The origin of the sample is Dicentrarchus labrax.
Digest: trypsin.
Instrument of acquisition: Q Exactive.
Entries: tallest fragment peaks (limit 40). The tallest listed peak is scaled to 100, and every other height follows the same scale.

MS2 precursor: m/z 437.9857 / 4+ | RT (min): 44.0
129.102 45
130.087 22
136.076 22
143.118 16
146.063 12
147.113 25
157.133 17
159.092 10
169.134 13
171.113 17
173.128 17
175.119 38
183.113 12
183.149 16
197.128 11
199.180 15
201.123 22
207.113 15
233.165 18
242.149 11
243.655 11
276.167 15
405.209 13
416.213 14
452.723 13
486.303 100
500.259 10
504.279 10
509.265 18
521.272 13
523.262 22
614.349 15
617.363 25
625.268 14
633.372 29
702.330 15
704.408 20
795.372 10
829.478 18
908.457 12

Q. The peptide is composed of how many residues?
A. 15 residues.

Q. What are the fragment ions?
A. y1 +R at 175.119; y2 +T at 276.167; y4 +PI at 486.303; y4^2 at 243.655; y5 +F at 633.372; y6 +A at 704.408; b7 at 795.372; b8 +L at 908.457; b9^2 +H at 523.262; a2 at 201.123

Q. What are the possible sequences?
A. LDTHRDGLHAFPITR (very high)